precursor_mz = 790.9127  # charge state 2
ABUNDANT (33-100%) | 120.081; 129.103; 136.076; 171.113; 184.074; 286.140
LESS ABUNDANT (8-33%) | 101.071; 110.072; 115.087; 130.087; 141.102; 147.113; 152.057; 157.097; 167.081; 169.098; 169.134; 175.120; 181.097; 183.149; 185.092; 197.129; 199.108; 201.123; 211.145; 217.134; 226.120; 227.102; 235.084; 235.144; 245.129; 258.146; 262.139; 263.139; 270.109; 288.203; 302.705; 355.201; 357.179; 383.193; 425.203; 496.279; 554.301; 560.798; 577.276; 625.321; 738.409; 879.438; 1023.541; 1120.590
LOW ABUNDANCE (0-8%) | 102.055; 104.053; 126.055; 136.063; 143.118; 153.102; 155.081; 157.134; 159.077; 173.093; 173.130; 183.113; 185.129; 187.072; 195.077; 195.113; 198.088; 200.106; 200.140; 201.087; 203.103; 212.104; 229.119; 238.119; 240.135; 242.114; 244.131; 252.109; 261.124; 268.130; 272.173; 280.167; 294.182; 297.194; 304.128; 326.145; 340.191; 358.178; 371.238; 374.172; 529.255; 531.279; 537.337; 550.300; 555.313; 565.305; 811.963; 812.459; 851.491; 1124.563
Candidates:
1) VYPTPGDLISIYDK [high]
Molecular formula: C74H113N15O23
Calculated mass: 1579.8134 Da
Error: -1.6 ppm
Bonds covered: 9 of 13
From protein: Mitochondrial import receptor subunit tom20 (tom20, P35848)
Location: 120-133
What each peak is:
129.103  y1-H2O
130.087  y1-NH3
136.076  immonium Y
147.113  y1
235.144  a2
244.131  y2-H2O
245.129  b2-H2O
262.139  y2
263.139  b2
270.109  PGD internal
286.140  GDL internal
383.193  PGDL internal
425.203  y3
496.279  PGDLI internal
560.798  y10^2+
625.321  y5
738.409  y6
851.491  y7
1023.541  y9
1120.590  y10

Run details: In terms of species, the sample is from Neurospora crassa. Conditions of this sample: strain: FGSC 2489; genotype: wild type; medium: Vogel's salts, pre-grown on 2% sucrose; treatment: glucomannodextrins; dose: 2 mM; time: 2 minute; extract: IMAC phosphopeptide enrichment. Peptides were generated by digestion with trypsin. The data come from Q Exactive.